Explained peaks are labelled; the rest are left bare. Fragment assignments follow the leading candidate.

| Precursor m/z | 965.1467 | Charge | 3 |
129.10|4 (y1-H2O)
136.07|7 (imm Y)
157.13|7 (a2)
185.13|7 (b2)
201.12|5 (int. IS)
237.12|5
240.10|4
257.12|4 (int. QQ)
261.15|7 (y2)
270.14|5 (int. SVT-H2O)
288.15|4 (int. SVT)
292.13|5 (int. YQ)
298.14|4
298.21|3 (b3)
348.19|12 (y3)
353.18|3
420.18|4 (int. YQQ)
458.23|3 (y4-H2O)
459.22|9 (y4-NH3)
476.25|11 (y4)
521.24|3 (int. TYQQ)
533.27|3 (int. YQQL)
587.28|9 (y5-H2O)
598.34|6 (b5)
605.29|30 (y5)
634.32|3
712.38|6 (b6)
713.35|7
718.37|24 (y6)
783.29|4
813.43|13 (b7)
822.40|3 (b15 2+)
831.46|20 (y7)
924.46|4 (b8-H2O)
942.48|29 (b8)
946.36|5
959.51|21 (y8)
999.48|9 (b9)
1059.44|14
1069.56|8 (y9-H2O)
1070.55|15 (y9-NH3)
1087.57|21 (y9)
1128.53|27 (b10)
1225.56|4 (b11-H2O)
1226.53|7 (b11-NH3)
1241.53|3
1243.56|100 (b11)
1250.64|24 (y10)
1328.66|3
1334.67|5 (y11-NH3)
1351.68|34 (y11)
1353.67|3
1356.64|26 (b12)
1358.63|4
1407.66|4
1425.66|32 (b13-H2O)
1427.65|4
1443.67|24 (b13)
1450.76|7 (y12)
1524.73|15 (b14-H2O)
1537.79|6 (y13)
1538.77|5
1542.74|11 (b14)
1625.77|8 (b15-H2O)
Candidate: AILYHNTEGEDISVTYQQLIEQSNK
Estimated confidence: almost certain
PTMs: none; Calculated mass: 2892.4141 Da; Error: +1.4 ppm; Explained intensity: 89%; Bonds covered: 21 of 24; Measured neutral mass: 2892.418 Da

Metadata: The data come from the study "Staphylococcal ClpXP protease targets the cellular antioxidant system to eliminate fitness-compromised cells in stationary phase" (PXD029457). Origin (species): Staphylococcus aureus. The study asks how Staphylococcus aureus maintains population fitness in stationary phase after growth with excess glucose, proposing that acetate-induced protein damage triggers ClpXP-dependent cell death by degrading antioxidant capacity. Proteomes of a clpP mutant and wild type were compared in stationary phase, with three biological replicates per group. Protein digestion was performed with trypsin. The instrument in this experiment was Orbitrap Fusion Lumos.